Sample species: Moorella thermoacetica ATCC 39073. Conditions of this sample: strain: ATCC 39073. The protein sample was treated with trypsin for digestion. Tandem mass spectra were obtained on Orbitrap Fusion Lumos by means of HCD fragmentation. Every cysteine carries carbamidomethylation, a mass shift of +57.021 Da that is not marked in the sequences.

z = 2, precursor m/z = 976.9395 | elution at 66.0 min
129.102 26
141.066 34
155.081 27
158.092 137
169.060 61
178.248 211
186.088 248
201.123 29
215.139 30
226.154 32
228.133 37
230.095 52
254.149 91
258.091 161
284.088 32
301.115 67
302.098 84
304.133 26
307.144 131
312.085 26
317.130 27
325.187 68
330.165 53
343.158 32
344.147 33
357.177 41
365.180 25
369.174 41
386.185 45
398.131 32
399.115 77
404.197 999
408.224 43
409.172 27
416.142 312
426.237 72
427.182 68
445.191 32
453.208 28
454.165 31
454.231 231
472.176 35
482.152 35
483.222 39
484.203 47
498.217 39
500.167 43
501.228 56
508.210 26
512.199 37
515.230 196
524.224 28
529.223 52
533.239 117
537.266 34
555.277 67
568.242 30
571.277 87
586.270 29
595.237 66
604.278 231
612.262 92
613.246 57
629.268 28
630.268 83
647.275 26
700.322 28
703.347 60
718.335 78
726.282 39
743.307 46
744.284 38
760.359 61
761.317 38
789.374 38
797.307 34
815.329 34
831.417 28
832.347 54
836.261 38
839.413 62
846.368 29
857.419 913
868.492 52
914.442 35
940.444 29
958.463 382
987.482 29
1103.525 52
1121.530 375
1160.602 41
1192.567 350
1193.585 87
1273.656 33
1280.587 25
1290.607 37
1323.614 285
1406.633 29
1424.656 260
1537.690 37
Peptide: NADDLTMAYTPGVAEPCK
Confidence: near certain
Molecular formula: C82H129N21O30S2
Calculated monoisotopic mass: 1951.8656 Da
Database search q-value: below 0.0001
Measured neutral mass: 1951.864 Da
Peak labels:
- y2, 307.144
- y3, 404.197
- y4, 533.239
- y5, 604.278
- y6, 703.347
- y7, 760.359
- y8, 857.419
- y9, 958.463
- y10, 1121.530
- y11, 1192.567
- y12, 1323.614
- y13, 1424.656
- b2, 186.088
- b3, 301.115
- b4, 416.142
- b5, 529.223
- b6, 630.268
- b7, 761.317
- b8, 832.347
- y1-H2O, 129.102
- y3-H2O, 386.185
- y4-H2O, 515.230
- y5-H2O, 586.270
- y8-H2O, 839.413
- y10-H2O, 1103.525
- y13-H2O, 1406.633
- b2-NH3, 169.060
- b3-NH3, 284.088
- b4-H2O, 398.131
- b4-NH3, 399.115
- b5-NH3, 512.199
- b6-H2O, 612.262
- b6-NH3, 613.246
- b7-H2O, 743.307
- b7-NH3, 744.284
- b8-NH3, 815.329
- a2, 158.092
- a5, 501.228
- int PG, 155.081
- int LT, 215.139
- int GVA, 228.133
- int PC-CO, 230.095
- int PGV, 254.149
- int PC, 258.091
- int ADD, 302.098
- int TMA, 304.133
- int PGVA, 325.187
- int DLT, 330.165
- int DDL, 344.147
- int GVAE, 357.177
- int DDLT, 445.191
- int PGVAE, 454.231